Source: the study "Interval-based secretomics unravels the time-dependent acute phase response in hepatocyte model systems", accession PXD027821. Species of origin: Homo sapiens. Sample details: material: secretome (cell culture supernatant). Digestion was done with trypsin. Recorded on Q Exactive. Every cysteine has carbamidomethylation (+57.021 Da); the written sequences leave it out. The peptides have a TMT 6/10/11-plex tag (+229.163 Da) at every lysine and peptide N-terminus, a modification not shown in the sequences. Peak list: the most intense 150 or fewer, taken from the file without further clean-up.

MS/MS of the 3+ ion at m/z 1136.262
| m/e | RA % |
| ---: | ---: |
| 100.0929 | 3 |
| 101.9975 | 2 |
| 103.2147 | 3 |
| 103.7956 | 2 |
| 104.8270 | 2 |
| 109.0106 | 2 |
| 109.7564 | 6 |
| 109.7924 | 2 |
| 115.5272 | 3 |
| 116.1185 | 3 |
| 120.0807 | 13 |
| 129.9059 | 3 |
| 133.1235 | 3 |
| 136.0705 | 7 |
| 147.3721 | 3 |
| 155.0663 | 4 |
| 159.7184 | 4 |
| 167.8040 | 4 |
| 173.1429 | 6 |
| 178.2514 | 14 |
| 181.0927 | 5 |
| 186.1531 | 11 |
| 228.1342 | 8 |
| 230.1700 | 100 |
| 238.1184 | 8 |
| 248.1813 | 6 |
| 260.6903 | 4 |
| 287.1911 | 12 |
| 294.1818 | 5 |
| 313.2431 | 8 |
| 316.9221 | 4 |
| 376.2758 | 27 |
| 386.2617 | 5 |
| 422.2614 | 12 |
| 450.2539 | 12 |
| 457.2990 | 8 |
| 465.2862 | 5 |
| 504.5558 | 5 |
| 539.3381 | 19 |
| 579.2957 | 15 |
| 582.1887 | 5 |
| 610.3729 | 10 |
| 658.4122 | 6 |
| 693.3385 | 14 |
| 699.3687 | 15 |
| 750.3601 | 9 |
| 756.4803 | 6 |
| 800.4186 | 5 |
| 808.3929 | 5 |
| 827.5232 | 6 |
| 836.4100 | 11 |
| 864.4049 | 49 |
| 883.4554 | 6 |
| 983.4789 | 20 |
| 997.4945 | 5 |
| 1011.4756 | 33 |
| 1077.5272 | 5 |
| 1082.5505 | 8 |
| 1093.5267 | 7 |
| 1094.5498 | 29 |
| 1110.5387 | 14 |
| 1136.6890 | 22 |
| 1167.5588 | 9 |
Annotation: y1 (376.28); y2 (539.34); y3 (699.37); y4 (800.42); b1 (287.19); b2 (450.25); b3 (579.30); b4 (693.34); b5 (750.36); b6 (864.40); b7 (1011.48); b8 (1110.54); b9 (1167.56); y5-CH4SO (883.46); y6-CH4SO (997.49); y7-CH4SO (1094.55); a2 (422.26); a6 (836.41); a7 (983.48); a8 (1082.55); imm. F (120.08); tag ion (230.17)
Call: GYENGNFVGPTIISNVKPNM[+15.9949]TCYK
Estimated confidence: almost certain, 99%
Mods: oxidation on M20; Molecular formula: C143[13C]12H243N34[15N]3O44S2; Explained intensity: 65%; Protein's organism: Homo sapiens; Neutral mass: 3405.764 Da